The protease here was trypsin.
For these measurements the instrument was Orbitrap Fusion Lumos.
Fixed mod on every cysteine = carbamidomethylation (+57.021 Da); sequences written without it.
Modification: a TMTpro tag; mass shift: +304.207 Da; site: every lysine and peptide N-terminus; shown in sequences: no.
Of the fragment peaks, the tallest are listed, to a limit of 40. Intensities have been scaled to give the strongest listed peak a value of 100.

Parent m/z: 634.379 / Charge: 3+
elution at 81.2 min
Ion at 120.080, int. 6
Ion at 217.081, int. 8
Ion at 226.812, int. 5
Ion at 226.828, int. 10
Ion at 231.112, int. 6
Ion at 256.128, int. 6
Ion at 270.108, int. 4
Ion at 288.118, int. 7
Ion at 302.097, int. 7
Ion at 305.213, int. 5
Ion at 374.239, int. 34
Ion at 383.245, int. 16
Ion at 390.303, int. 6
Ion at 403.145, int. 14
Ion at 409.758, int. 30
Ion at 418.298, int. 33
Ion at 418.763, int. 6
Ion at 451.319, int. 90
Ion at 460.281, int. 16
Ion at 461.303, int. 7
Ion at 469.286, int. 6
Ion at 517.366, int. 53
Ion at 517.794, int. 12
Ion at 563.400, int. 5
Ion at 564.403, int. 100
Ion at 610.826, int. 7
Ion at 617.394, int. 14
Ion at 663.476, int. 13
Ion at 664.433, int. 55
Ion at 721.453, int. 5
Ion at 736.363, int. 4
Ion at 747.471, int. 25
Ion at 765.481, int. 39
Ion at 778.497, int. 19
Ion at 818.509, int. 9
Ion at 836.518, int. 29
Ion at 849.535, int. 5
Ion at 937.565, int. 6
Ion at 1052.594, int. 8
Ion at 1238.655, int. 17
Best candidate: IVFTATDADVIK
How sure: very high
Monoisotopic mass: 1900.1167 Da
Explained intensity: 75%
Backbone bonds with an ion: 11 of 11
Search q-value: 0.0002
Order taken from the database: none
Marked peaks:
Ion at 120.080, int. 6 immonium F
Ion at 217.081, int. 8 internal-TD
Ion at 226.812, int. 5 unassigned
Ion at 226.828, int. 10 unassigned
Ion at 231.112, int. 6 unassigned
Ion at 256.128, int. 6 unassigned
Ion at 270.108, int. 4 internal-ATD-H2O
Ion at 288.118, int. 7 internal-ATD
Ion at 302.097, int. 7 internal-DAD
Ion at 305.213, int. 5 tag ion
Ion at 374.239, int. 34 unassigned
Ion at 383.245, int. 16 unassigned
Ion at 390.303, int. 6 a1
Ion at 403.145, int. 14 internal-TDAD
Ion at 409.758, int. 30 unassigned
Ion at 418.298, int. 33 b1
Ion at 418.763, int. 6 unassigned
Ion at 451.319, int. 90 y1
Ion at 460.281, int. 16 unassigned
Ion at 461.303, int. 7 unassigned
Ion at 469.286, int. 6 unassigned
Ion at 517.366, int. 53 b2
Ion at 517.794, int. 12 unassigned
Ion at 563.400, int. 5 unassigned
Ion at 564.403, int. 100 y2
Ion at 610.826, int. 7 unassigned
Ion at 617.394, int. 14 unassigned
Ion at 663.476, int. 13 y3
Ion at 664.433, int. 55 b3
Ion at 721.453, int. 5 unassigned
Ion at 736.363, int. 4 unassigned
Ion at 747.471, int. 25 b4-H2O
Ion at 765.481, int. 39 b4
Ion at 778.497, int. 19 y4
Ion at 818.509, int. 9 b5-H2O
Ion at 836.518, int. 29 b5
Ion at 849.535, int. 5 y5
Ion at 937.565, int. 6 b6
Ion at 1052.594, int. 8 b7
Ion at 1238.655, int. 17 b9